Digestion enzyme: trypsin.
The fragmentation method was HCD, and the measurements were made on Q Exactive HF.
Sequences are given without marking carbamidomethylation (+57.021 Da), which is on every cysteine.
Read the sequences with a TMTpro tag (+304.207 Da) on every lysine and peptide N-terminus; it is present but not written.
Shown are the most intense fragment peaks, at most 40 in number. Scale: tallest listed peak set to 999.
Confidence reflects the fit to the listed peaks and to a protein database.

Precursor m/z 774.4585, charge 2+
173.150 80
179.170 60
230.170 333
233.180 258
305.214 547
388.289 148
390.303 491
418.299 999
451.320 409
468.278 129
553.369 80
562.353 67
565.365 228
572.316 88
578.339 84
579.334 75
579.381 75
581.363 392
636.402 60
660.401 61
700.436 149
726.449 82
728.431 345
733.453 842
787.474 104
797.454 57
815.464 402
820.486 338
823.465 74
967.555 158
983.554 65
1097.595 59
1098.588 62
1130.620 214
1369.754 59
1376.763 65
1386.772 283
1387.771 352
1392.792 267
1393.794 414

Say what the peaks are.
[(451.320, "y1"), (565.365, "y2"), (636.402, "y3"), (733.453, "y4"), (820.486, "y5"), (967.555, "y6"), (1130.620, "y7"), (418.299, "b1"), (581.363, "b2"), (728.431, "b3"), (815.464, "b4"), (983.554, "b6"), (1097.595, "b7"), (797.454, "b4-H2O"), (390.303, "a1"), (553.369, "a2"), (700.436, "a3"), (787.474, "a4"), (305.214, "whole tag")]

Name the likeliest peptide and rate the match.
IYFSPANK, probability 99%

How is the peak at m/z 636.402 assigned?
Peak m/z 636.402 -> y3: the last 3 residues (ANK), charge 1+.

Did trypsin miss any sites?
Missed cleavages: none.

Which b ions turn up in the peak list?
b1, b2, b3, b4, b6 and b7.

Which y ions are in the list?
y1, y2, y3, y4, y5, y6 and y7.